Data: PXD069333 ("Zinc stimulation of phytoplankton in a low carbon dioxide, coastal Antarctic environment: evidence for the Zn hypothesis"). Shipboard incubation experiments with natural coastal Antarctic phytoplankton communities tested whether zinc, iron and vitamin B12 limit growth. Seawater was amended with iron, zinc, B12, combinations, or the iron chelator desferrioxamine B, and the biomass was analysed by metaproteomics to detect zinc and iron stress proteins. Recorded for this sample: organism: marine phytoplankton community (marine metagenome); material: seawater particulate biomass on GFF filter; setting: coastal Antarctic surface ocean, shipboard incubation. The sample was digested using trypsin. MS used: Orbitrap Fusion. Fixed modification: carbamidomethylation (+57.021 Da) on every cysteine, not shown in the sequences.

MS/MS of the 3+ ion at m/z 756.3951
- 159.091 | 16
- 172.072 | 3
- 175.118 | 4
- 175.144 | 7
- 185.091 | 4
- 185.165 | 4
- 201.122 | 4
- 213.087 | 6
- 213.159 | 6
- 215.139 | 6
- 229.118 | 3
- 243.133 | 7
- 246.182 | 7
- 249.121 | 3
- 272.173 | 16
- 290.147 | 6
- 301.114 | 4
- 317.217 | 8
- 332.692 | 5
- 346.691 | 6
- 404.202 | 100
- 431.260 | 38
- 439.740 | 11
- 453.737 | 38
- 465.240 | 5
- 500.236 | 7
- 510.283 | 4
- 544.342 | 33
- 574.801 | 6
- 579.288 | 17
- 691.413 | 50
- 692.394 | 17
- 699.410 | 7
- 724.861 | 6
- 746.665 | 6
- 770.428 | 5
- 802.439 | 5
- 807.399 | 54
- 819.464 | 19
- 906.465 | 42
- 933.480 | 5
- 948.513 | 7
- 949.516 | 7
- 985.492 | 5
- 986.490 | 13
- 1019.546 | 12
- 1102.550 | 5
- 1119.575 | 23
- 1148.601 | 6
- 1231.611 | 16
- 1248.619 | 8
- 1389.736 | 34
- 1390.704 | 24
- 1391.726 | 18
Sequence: WKDYLTAVDGVIFLVDAADR (35%)
Annotated peaks: 159.09 is imm(W), 175.12 is y1, 185.17 is VI-CO internal, 213.16 is VI internal, 215.14 is LT internal, 290.15 is y2, 404.20 is b6^2, 453.74 is y8^2, 510.28 is y9^2, 802.44 is b14-H2O^2, 807.40 is b6, 906.47 is y8, 1019.55 is y9, 1231.61 is b11-NH3, 1248.62 is b11, 1389.74 is y13